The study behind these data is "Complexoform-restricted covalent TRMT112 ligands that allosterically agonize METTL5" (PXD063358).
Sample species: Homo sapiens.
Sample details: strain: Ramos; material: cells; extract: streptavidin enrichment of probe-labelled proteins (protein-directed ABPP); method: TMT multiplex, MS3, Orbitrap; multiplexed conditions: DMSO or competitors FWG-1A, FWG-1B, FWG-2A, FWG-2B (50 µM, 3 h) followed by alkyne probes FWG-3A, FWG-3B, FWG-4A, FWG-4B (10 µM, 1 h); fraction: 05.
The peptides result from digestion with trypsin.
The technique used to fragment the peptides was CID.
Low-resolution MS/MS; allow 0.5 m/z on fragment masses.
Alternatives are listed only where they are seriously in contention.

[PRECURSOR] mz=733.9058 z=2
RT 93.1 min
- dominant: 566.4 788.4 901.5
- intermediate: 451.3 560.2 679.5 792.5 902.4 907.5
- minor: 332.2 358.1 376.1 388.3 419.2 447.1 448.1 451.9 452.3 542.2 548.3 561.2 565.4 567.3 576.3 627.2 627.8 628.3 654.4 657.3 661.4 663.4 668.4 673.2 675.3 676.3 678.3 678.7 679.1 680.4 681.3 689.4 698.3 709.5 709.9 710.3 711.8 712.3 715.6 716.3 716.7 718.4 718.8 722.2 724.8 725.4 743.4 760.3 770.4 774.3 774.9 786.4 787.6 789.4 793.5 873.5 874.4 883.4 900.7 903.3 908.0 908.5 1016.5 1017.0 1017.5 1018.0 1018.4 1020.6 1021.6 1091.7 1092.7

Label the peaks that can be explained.
376.1: b3, 447.1: b4, 448.1: b4 isotope, 451.3: y1, 560.2: b5, 561.2: b5 isotope, 566.4: y2, 567.3: y2 isotope, 627.8: y8++, 675.3: b6, 679.5: y3, 680.4: y3 isotope, 724.8: parent-H2O++, 770.4: b7-H2O, 788.4: b7, 789.4: b7 isotope, 792.5: y4, 793.5: y4 isotope, 883.4: b8-H2O, 901.5: b8, 902.4: b8 isotope, 907.5: y5, 1016.5: b9, 1020.6: y6, 1021.6: y6 isotope, 1091.7: y7, 1092.7: y7 isotope

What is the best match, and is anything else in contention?
* DPYALDLIDK(tmtpro)	very strong

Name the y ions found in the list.
y1, y2, y3, y4, y5, y6, y7 and y8.

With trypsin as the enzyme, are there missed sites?
None were missed.